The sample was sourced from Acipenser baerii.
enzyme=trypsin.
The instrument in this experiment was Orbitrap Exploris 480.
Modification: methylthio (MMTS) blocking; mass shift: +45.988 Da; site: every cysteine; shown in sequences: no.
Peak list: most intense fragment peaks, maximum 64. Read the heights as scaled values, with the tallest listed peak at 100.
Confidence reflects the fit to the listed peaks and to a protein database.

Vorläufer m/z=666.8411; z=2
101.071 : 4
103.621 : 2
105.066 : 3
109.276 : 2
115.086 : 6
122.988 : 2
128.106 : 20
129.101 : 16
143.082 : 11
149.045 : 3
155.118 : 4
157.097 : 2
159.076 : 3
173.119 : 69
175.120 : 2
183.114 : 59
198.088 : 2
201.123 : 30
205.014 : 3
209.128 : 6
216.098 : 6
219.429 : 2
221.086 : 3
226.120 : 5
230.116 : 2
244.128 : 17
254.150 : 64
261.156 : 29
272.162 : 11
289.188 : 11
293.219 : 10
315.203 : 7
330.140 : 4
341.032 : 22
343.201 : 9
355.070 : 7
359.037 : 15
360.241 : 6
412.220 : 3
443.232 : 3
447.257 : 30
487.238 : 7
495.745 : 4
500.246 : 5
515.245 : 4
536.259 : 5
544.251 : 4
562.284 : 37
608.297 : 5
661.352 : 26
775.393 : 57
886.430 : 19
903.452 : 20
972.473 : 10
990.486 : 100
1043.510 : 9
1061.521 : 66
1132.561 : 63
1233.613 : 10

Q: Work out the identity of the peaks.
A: 990.486 -> y9; 1061.521 -> y10; 254.150 -> b3-H2O; 1132.561 -> y11; 183.114 -> b2-H2O; 775.393 -> y7; 562.284 -> y5; 447.257 -> y4; 201.123 -> b2; 261.156 -> y2; 661.352 -> y6; 903.452 -> y8; 886.430 -> b9; 244.128 -> y2-NH3; 129.101 -> y1-H2O; 143.082 -> internal-AA; 272.162 -> b3; 1233.613 -> y12; 972.473 -> y9-H2O; 343.201 -> b4; 1043.510 -> y10-H2O; 487.238 -> y9-NH3(2+); 315.203 -> a4; 216.098 -> internal-SQ; 115.086 -> internal-AA-CO; 608.297 -> y12-H2O(2+); 495.745 -> y9(2+); 330.140 -> internal-SQN; 101.071 -> Q immonium; 159.076 -> internal-AS; 412.220 -> b5-H2O; 198.088 -> internal-SQ-H2O; 230.116 -> internal-AAS

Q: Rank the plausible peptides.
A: VTAASQNVDSVNK
Chance of being right: 0.99